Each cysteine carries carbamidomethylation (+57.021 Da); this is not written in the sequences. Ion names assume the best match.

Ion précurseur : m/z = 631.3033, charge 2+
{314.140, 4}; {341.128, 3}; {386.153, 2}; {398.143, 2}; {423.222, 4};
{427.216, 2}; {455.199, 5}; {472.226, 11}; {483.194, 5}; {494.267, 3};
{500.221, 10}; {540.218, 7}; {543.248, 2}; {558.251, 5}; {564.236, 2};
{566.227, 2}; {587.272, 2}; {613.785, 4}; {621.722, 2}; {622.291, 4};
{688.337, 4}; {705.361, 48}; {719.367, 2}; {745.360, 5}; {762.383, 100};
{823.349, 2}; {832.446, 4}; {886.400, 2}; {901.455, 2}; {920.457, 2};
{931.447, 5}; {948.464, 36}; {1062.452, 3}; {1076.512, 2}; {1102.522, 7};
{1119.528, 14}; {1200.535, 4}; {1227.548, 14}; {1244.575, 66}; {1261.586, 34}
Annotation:
494.267: y4
705.361: y6
762.383: y7
948.464: y8
1119.528: y10
314.140: b4
500.221: b5
688.337: y6-NH3
745.360: y7-NH3
931.447: y8-NH3
587.272: y11-NH3++
483.194: b5-NH3
540.218: b6-NH3
472.226: a5
622.291: precursor-H2O++
455.199: internal NWGP
Candidate sequences:
1. AAGNWGPNATFR (0.90)
Mods: none | Elemental formula: C56H80N18O16 | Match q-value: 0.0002 | From protein: UDP-galactopyranose mutase (PDIGIT_LOCUS7641, A0A9W4XN45) | Taxon: Periconia digitata | Neutral mass: 1260.592 Da | Residues whose order the peaks leave open: G3-N4, P7-N8, A9-R12

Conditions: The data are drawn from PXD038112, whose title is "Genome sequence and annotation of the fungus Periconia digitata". Species: Periconia digitata. Sample details: strain: Y3 (CNCM I-4278); material: mycelium. The peptides result from digestion with trypsin. What were the spectra measured on? timsTOF Pro.